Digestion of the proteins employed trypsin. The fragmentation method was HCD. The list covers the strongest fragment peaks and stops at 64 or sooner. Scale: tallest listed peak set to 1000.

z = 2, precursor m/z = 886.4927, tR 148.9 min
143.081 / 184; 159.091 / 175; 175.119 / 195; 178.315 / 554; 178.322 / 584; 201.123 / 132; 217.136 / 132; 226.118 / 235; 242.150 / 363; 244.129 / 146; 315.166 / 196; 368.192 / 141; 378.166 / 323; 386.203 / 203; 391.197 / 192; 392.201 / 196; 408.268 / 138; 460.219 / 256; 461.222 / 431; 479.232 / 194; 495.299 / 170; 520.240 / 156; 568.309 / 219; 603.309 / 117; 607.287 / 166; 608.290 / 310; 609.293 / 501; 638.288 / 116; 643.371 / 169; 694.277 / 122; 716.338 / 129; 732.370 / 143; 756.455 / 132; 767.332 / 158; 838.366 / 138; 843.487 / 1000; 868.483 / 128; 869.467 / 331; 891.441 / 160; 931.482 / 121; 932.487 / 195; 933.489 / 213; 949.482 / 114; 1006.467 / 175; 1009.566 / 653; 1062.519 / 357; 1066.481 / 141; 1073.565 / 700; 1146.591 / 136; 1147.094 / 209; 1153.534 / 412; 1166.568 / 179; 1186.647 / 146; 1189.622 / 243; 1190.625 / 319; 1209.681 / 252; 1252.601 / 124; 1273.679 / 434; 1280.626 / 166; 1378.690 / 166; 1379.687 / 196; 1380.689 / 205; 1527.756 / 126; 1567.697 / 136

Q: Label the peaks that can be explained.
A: 175.119 is y1 | 201.123 is b2 | 315.166 is b3 | 368.192 is b4-H2O | 386.203 is b4 | 568.309 is b6-H2O | 603.309 is y5 | 1009.566 is y9-CH4SO | 1073.565 is y9 | 1186.647 is y10 | 1209.681 is y11-CH4SO | 1273.679 is y11

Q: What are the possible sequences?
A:
1) SLNALSLPM[+15.9949]ILALDER [90%]

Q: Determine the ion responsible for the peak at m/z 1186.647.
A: m/z: 1186.647 | Ion: y10 | Description: the last 10 residues (LPMILALDER), charge 1+

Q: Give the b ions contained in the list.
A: b2, b3 and b4.